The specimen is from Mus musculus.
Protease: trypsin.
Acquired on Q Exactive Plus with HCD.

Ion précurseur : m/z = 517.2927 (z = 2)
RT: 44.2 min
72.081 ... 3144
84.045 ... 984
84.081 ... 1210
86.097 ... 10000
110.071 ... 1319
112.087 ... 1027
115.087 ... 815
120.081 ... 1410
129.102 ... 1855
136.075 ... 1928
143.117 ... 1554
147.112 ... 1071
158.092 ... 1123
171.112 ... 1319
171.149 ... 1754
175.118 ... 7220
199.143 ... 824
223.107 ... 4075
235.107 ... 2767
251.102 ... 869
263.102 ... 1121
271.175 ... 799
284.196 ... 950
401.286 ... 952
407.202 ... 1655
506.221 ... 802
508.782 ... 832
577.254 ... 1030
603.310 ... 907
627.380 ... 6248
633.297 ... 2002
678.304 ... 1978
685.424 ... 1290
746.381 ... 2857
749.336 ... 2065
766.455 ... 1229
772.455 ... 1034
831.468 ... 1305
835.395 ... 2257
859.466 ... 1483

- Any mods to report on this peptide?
  No modifications to list.

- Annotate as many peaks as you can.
  175.118 y(1), 401.286 y(3), 627.380 y(5), 251.102 b(2), 407.202 b(3), 633.297 b(5), 746.381 b(6), 859.466 b(7), 158.092 y(1)-NH3, 271.175 y(2)-NH3, 766.455 y(6)-NH3, 223.107 a(2), 831.468 a(7), 508.782 precursor-NH3 2+, 84.045 imm E-H2O, 86.097 imm L/I, 112.087 imm R-NH3, 136.075 imm Y

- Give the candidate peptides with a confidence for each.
  SYRPELIR
Certainty: firm, 99%

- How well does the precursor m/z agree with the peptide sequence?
  The calculated m/z comes out at 517.2931, for an error of -0.8 ppm.